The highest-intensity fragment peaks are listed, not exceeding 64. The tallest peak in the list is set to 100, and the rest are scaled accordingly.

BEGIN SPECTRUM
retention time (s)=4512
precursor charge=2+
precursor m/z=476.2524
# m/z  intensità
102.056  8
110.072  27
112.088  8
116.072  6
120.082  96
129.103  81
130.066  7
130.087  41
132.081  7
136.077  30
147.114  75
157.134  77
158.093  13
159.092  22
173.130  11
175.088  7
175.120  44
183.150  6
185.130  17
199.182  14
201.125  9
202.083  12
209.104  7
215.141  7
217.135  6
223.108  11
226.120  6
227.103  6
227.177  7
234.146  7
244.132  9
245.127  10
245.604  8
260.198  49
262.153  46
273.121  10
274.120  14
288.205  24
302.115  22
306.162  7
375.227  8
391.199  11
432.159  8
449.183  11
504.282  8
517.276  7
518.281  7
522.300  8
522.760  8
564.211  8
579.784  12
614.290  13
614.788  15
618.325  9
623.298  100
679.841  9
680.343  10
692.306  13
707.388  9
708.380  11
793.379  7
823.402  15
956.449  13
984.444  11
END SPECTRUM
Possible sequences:
  KDWFDIK, 99%
Modified residues: none | Formula: C46H66N10O12 | Theoretical neutral mass: 950.4862 Da | Error: +4.3 ppm | Share of listed intensity explained: 39% | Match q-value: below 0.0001 | Protein: Small ribosomal subunit protein eS1 (RPS1, P40910) | Residues: 27-33 | Observed mass: 950.490 Da | Stretches of unproven order: none
Ion assignments: immonium F 120.082, y_1-H2O 129.103, y_1-NH3 130.087, y_1 147.114, immonium W 159.092, b_2-H2O 226.120, b_2-NH3 227.103, b_2 244.132, y_2 260.198, y_3 375.227, internal DWF 449.183, y_4-H2O 504.282, y_4 522.300, internal DWFD 564.211, b_5 692.306, y_5 708.380, y_6 823.402

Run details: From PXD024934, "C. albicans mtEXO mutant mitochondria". Origin (species): Candida albicans. Sample details: material: isolated mitochondria; extract: FASP trypsin digest. Proteolytic enzyme: trypsin. Recorded with HCD fragmentation (instrument: LTQ Orbitrap Elite).